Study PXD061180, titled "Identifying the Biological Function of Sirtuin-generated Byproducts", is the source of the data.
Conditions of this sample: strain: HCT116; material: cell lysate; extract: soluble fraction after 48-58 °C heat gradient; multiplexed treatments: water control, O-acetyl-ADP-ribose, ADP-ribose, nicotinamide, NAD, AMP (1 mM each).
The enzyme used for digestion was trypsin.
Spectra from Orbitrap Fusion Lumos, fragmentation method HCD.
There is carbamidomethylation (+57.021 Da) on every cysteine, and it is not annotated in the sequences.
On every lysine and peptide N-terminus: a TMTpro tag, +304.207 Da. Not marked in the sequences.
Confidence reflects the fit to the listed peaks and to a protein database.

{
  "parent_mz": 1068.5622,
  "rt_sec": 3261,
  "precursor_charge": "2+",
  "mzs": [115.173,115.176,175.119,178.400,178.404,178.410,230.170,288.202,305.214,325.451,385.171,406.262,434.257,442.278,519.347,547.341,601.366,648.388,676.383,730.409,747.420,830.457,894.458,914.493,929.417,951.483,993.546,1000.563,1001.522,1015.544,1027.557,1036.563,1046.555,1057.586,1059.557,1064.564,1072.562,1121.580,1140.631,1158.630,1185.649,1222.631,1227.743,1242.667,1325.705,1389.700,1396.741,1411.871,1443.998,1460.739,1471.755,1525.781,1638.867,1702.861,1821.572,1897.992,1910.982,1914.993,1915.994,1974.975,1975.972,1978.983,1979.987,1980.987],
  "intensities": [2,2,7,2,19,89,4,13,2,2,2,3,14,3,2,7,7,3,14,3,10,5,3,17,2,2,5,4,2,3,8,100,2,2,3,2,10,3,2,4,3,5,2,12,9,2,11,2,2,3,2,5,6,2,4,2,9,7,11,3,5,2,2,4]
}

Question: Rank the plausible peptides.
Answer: ELEAM(ox)GLGTPSEAIEIR
Match probability: 0.99
Alternative assignments: none close

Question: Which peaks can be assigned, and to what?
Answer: 175.119 y1 | 288.202 y2 | 305.214 whole tag | 385.171 int PSEA | 406.262 a1 | 434.257 b1 | 519.347 a2 | 547.341 b2 | 601.366 y5 | 648.388 a3 | 676.383 b3 | 730.409 y6 | 747.420 b4 | 830.457 b5-CH4SO | 894.458 b5 | 914.493 y8 | 951.483 b6 | 1000.563 b7-CH4SO | 1015.544 y9 | 1036.563 a7 | 1046.555 b7-H2O | 1057.586 b8-CH4SO | 1059.557 p-H2O²⁺ | 1064.564 b7 | 1072.562 y10 | 1121.580 b8 | 1158.630 b9-CH4SO | 1185.649 y11 | 1222.631 b9 | 1242.667 y12 | 1325.705 y13-CH4SO | 1389.700 y13 | 1396.741 y14-CH4SO | 1460.739 y14 | 1471.755 b12-CH4SO | 1525.781 y15-CH4SO | 1638.867 y16-CH4SO | 1702.861 y16

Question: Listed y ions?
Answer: y1, y2, y5, y6, y8, y9, y10, y11, y12, y13, y14 and y16.